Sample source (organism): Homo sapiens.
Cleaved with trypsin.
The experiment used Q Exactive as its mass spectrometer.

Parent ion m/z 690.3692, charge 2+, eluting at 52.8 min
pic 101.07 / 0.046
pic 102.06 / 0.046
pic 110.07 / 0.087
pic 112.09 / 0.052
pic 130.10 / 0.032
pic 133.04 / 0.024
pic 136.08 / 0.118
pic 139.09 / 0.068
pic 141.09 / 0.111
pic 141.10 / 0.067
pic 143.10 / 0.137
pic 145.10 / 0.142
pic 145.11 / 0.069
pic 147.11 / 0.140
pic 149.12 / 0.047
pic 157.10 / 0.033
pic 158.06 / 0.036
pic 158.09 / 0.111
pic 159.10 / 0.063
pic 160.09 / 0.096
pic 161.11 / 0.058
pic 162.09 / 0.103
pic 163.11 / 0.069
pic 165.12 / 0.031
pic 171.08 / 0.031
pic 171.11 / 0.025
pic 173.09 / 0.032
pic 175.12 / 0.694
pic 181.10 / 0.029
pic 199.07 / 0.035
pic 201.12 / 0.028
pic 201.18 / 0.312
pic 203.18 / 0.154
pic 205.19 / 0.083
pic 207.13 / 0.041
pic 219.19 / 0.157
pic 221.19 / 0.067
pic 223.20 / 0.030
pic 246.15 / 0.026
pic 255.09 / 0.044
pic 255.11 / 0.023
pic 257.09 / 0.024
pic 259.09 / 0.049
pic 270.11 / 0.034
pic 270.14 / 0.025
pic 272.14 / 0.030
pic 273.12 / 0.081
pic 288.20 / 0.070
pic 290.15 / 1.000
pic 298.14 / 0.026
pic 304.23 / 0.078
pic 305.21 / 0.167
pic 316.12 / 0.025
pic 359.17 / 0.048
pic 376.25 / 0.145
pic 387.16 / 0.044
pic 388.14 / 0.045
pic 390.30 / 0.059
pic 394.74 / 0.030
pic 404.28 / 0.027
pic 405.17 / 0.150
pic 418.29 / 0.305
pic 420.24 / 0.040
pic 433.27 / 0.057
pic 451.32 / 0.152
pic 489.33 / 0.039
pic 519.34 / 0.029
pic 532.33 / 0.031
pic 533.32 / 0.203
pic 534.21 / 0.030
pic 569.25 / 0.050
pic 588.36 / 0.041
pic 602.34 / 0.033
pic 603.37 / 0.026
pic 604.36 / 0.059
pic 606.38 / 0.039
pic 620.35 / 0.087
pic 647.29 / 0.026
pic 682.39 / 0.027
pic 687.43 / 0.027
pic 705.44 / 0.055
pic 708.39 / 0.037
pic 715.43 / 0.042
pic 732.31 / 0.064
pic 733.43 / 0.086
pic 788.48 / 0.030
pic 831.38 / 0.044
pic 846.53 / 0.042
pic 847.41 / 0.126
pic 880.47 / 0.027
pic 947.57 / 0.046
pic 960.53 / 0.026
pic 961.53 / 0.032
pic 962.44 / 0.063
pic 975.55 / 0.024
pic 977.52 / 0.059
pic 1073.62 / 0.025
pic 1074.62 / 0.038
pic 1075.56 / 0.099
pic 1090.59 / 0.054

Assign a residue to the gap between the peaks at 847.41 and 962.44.
Observed difference: 115.03. Matching residue: aspartate (D). Residue mass: 115.03.

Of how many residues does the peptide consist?
Its length is 9 residues.

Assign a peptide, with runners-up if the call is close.
[iTRAQ8plex]-IDSLLEN[Deamidated]DR
Conf.: 0.99
Alternative assignments: nothing close

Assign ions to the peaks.
290.15 [y2], 175.12 [y1], 418.29 [b1], 533.32 [b2], 305.21 [tag ion], 405.17 [y3], 847.41 [y7], 158.09 [y1-NH3], 620.35 [b3], 733.43 [b4], 273.12 [y2-NH3], 962.44 [y8], 390.30 [a1], 705.44 [a4], 1090.59 [b7], 112.09 [imm R-NH3], 259.09 [y4-NH3(2+)], 947.57 [a6], 102.06 [imm E], 388.14 [y3-NH3], 387.16 [y3-H2O], 715.43 [b4-H2O], 846.53 [b5], 602.34 [b3-H2O], 534.21 [y4], 272.14 [y2-H2O], 201.12 [internal-SL], 647.29 [y5], 975.55 [b6]